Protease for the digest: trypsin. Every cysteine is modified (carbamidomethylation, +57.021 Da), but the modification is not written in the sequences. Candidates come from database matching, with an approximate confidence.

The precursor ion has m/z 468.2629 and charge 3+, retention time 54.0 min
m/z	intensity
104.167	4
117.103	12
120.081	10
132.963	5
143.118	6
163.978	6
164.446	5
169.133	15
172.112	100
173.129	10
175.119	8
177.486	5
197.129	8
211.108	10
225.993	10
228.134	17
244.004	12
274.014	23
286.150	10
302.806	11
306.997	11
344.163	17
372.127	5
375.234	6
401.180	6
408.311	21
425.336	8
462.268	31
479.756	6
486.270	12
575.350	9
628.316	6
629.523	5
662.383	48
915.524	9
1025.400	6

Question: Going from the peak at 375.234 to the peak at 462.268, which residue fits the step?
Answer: Delta = 87.034; match: serine (S) (residue mass 87.032).

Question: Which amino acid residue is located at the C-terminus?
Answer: Arginine, i.e. R.

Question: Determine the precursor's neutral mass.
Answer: Subtract 1.00728 from the m/z and multiply the result by 3: 1401.767 Da.

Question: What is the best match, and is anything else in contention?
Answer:
1. VQPVM[Oxidation]GISLSLSR	0.99

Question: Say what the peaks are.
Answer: y1 175.12, b2-NH3 211.11, b2 228.13, internal-PVM[Oxidation] 344.16, y3 375.23, y4 462.27, y5 575.35, b6 628.32, y6 662.38, y9-CH4SO 915.52

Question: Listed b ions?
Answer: b2 and b6.

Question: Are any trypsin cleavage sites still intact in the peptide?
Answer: No missed cleavages.